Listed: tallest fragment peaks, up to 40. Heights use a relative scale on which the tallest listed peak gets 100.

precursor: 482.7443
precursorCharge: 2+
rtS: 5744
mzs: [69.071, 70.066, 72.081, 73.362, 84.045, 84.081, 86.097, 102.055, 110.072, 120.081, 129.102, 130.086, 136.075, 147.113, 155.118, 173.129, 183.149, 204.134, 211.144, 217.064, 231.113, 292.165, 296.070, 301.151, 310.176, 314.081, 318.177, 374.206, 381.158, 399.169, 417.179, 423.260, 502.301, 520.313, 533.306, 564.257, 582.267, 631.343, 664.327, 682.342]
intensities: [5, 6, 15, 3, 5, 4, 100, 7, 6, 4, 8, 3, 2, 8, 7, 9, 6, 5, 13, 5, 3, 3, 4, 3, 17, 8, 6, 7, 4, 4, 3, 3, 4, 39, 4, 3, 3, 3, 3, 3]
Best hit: C[+39.9949]TSIPLYK - 0.70
Explained peaks: immonium P = 70.066; immonium K-17 = 84.081; immonium L/I = 86.097; y1-18 = 129.102; y1-17 = 130.086; immonium Y = 136.075; y1 = 147.113; int(IP-28) = 183.149; int(IP) = 211.144; a2 = 217.064; y2-18 = 292.165; y2 = 310.176; b3-18 = 314.081; int(PLY) = 374.206; y3 = 423.260; y4-18 = 502.301; y4 = 520.313

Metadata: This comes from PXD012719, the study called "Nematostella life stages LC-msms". Sample from Nematostella vectensis. Peptides were produced with trypsin as the protease. Run on Q Exactive, fragmented with HCD.